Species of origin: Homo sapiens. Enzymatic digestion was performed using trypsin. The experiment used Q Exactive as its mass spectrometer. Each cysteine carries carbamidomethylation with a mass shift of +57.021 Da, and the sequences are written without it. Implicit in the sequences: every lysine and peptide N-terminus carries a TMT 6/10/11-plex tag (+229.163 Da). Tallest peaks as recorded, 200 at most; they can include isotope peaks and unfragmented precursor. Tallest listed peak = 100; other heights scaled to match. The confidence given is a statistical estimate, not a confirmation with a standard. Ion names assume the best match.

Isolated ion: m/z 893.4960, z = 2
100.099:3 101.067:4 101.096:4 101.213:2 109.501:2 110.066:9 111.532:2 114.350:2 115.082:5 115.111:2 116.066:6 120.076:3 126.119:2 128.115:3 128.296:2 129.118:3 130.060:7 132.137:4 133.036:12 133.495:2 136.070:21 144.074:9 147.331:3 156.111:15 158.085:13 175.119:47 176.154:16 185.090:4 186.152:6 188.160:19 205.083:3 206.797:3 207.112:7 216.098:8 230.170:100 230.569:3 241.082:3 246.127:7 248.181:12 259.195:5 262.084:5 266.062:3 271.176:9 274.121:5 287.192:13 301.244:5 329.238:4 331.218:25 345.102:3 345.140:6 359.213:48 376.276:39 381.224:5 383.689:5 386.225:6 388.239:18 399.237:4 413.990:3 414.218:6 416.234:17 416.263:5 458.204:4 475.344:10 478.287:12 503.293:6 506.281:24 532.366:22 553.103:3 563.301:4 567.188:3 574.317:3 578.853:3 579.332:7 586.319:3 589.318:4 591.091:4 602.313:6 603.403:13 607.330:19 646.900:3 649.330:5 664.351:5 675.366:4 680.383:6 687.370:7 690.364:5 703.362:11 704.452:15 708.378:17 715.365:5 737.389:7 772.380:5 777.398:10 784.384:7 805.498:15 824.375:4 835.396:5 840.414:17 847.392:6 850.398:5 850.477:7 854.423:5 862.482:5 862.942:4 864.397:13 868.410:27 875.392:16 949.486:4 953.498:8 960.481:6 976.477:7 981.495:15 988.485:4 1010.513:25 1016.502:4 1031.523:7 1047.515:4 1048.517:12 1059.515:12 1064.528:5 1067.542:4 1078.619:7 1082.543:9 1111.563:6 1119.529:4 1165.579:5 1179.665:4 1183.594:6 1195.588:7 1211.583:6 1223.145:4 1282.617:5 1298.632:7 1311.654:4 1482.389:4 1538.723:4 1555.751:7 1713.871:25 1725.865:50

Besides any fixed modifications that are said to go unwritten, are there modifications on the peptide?
Nope.

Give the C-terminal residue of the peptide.
The residue is lysine (K).

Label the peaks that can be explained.
376.276 y1, 475.344 y2, 532.366 y3, 603.403 y4, 704.452 y5, 805.498 y6, 1078.619 y8, 1179.665 y9, 359.213 b1, 506.281 b2, 607.330 b3, 708.378 b4, 868.410 b5, 981.495 b6, 1082.543 b7, 1183.594 b8, 1311.654 b10, 589.318 b3-H2O, 690.364 b4-H2O, 850.398 b5-H2O, 1064.528 b7-H2O, 1165.579 b8-H2O, 331.218 a1, 478.287 a2, 579.332 a3, 680.383 a4, 840.414 a5, 953.498 a6, 230.170 whole tag, 126.119 reporter ion

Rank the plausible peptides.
{"EFTTCLTTAGVK": 0.99}

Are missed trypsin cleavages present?
Zero missed sites.